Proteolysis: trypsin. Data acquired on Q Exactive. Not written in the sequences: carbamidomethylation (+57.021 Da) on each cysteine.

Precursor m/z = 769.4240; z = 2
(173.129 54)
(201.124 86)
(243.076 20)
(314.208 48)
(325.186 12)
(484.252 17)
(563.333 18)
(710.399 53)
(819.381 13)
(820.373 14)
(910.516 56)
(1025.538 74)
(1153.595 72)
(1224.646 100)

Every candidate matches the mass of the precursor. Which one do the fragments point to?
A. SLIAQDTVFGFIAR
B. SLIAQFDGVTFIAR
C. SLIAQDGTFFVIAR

A fits best. In terms of matched b and y ions, the counts are 8 for A, 5 for B and 6 for C.

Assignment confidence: 0.99
Ion assignments: a2 = 173.13; b2 = 201.12; b3 = 314.21; y5 = 563.33; y6 = 710.40; y8 = 910.52; y9 = 1025.54; y10 = 1153.60; y11 = 1224.65